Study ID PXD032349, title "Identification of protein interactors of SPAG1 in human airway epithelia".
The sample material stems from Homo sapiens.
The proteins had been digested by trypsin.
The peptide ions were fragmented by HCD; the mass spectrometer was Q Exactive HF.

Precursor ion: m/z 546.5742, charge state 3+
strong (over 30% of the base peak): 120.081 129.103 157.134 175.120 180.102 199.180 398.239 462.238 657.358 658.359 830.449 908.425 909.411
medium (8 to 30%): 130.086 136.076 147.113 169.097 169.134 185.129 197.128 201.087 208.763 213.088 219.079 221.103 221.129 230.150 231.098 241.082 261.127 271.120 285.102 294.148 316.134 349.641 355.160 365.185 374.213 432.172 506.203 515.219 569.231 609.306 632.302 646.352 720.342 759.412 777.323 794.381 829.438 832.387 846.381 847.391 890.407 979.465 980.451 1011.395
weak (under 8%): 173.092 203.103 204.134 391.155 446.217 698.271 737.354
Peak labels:
147.113 y1
294.148 y2
365.185 y3
462.238 y4
609.306 y5
285.102 b2
432.172 b3
569.231 b4
698.271 b5
349.641 b5^2+
129.103 y1-H2O
130.086 y1-NH3
230.150 y2-CH4SO
398.239 y4-CH4SO
646.352 y6-CH4SO
221.103 b2-CH4SO
391.155 b6-H2O^2+
1011.395 b8-H2O
506.203 b8-H2O^2+
316.134 internal PAM[Oxidation]
120.081 imm. F
Putative peptide: M[Oxidation]HFHETETFPAM[Oxidation]K
Match confidence: 0.99
Elemental formula: C72H104N18O22S2; Theoretical neutral mass: 1636.7014 Da; Error: -0.4 ppm; Share of listed intensity explained: 40%
Likely interfering peptide: IADGYEQAAR (2+, m/z 547.27): y1 175.120, b2 185.129, y6 737.354, y7 794.381, y8 909.411, y9 980.451